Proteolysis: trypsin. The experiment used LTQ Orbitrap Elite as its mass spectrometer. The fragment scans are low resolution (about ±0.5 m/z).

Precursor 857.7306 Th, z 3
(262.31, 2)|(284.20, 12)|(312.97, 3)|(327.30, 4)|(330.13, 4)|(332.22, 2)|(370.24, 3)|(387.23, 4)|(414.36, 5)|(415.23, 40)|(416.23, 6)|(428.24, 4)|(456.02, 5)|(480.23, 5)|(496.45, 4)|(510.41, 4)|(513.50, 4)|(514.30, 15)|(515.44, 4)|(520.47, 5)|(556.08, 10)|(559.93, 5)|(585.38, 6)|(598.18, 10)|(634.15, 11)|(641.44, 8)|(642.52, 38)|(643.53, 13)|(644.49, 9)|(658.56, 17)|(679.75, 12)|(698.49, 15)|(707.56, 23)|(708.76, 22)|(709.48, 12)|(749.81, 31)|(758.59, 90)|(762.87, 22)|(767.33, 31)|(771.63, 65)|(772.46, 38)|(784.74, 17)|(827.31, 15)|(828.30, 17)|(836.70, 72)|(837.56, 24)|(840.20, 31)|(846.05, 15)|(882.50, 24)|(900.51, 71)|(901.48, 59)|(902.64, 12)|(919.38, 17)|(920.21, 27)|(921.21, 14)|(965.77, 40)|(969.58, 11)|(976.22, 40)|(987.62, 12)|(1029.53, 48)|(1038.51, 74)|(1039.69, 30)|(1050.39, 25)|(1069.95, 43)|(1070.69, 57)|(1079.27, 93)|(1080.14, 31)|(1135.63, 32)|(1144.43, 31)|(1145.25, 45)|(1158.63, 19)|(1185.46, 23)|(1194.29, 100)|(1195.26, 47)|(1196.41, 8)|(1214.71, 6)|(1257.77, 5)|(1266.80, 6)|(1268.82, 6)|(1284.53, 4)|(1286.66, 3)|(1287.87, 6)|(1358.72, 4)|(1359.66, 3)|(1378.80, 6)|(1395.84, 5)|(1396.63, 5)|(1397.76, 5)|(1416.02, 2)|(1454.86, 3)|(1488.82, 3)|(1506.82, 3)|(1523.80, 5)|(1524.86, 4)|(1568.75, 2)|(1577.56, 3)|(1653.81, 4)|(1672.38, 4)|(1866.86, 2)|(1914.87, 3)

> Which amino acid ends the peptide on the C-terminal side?
R, that is, arginine.

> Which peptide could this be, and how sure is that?
ESQEFLR(+10)SPEAEEEEEQVMVR(+10) (0.99)

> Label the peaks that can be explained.
y_2 284.20, y_3 415.23, y_4 514.30, y_5 642.52, y_8 1029.53, y_9 1158.63, y_11 1358.72, y_11++ 679.75, y_15++ 919.38, y_16++ 976.22, b_8 987.62, b_11 1284.53, b_12++ 707.56, b_16++ 965.77, b_18++ 1079.27, b_19++ 1144.43, b_20++ 1194.29, y_4-H2O 496.45, b_8-H2O 969.58, b_11-H2O++ 634.15, b_12-H2O++ 698.49, b_13-H2O++ 762.87, b_19-H2O++ 1135.63, y_6 or b_13++ 771.63, y_14++ or b_14++ 836.70, b_7-H2O or y_7-H2O 882.50, y_7 or b_7 900.51, y_3 13C 416.23, y_5 13C 643.53, y_11 13C 1359.66

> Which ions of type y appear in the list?
y2, y3, y4, y5, y8, y9, y11, y15 and y16.

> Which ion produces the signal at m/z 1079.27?
At m/z 1079.27: b_18++, corresponding to the first 18 residues (ESQEFLRSPEAEEEEEQV), charge 2+.